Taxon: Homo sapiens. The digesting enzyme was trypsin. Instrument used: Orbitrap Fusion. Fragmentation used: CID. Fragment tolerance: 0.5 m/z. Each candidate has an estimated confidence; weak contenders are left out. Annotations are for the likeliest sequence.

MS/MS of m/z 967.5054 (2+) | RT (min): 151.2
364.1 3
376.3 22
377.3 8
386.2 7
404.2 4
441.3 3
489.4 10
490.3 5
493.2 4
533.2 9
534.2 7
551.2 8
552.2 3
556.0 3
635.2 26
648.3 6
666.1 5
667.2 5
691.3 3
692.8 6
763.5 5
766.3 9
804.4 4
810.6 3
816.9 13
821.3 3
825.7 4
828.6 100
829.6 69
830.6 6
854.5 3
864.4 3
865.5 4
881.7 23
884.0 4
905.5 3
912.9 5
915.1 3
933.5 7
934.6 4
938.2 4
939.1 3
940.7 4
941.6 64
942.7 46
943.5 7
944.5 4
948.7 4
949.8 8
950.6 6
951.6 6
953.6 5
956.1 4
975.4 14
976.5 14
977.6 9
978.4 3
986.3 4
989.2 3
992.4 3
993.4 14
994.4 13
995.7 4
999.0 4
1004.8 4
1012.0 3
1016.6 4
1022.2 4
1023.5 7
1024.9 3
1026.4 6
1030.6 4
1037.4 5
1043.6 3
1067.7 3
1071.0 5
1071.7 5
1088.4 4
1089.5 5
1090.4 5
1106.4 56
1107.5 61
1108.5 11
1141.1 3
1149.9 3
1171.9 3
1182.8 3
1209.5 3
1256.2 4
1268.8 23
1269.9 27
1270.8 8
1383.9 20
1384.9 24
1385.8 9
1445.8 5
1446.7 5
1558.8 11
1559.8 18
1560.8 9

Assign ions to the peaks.
376.3 y1
377.3 y1 isotope
386.2 b3-H2O
404.2 b3
489.4 y2
533.2 b4-H2O
551.2 b4
552.2 b4 isotope
635.2 y9++
648.3 b5-H2O
766.3 y11++
810.6 y5-H2O
816.9 y12++
828.6 y5
829.6 y5 isotope
864.4 b7
941.6 y6
942.7 y6 isotope
975.4 b8-H2O
993.4 b8
1088.4 b9-H2O
1106.4 b9
1268.8 y9
1383.9 y10
1558.8 b13

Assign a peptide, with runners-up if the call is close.
[+42.0106]-METFDPTELPELLK[+229.1629] (high, 99%)

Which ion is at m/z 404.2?
Identity of m/z 404.2: b3 - the first 3 residues (MET), charge 1+.

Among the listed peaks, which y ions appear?
y1, y2, y5, y6, y9, y10, y11 and y12.

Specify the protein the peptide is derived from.
DNA primase small subunit (PRIM1, P49642), residues 1 to 14.